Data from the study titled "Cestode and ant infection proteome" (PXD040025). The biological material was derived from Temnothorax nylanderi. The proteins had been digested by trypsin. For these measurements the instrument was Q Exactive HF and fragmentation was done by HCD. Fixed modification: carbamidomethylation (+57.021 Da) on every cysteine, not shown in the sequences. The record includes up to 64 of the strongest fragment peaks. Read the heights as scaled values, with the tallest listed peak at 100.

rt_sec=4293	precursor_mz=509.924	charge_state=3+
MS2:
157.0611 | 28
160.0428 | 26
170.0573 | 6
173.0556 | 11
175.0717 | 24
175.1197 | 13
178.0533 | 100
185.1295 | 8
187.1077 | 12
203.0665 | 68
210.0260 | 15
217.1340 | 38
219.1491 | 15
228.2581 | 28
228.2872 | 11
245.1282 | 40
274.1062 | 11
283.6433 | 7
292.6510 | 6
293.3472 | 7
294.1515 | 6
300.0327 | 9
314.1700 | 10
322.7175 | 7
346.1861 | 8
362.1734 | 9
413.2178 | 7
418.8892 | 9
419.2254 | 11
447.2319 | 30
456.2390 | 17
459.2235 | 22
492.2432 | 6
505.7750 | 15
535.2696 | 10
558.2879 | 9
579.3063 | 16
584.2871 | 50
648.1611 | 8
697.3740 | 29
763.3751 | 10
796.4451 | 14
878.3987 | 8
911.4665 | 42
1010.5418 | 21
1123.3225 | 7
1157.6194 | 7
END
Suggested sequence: SDAPFVDVIHTNGR [0.99]
Mods: none | Elemental formula: C66H102N20O22 | Calculated mass: 1526.7478 Da | Explained intensity: 59% | Bonds covered: 11 of 13 | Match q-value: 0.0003 | Observed mass: 1526.750 Da
Peak assignments:
203.0665 b2+
584.2871 y5+
911.4665 y8+
245.1282 internal PF
217.1340 internal PF-CO
447.2319 y4+
697.3740 y6+
175.0717 a2+
459.2235 internal PFVD
1010.5418 y9+
456.2390 y8++
579.3063 y10++
505.7750 y9++
796.4451 y7+
175.1197 y1+
419.2254 y11+++ isotope
274.1062 b3+
314.1700 internal VDV
418.8892 y11+++
362.1734 internal FVD
346.1861 y3+
283.6433 y5-H2O++
1157.6194 y10+
292.6510 y5++